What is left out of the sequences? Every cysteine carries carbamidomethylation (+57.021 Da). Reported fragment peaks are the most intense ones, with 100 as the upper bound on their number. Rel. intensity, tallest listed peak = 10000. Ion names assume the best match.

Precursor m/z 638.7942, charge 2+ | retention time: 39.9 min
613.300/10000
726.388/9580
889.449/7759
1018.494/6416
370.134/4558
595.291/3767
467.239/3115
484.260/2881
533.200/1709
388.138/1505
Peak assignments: y3 +W[Trp->Kynurenin]FK = 484.260 | y4 +E = 613.300 | y5 +I = 726.388 | y6 +Y = 889.449 | y7 +E = 1018.494 | b3 +EEE = 388.138 | y4-H2O = 595.291
Possible peptides:
1) EEEYIEW[Trp->Kynurenin]FK [very likely]
Modifications: oxidation to kynurenine on W7; Chemical formula: C60H81N11O20; Theoretical neutral mass: 1275.5659 Da; Explained intensity: 82%; Cleavages seen: 5 of 8; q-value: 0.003; Precursor neutral mass: 1275.574 Da; Stretches of unproven order: W7-K9

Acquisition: Source species: Arabidopsis thaliana. Sample details: strain: Col-0; time: 2.5 weeks growth; medium: soil, 16 hour photoperiod. The digestion used trypsin. Instrument of acquisition: Q Exactive.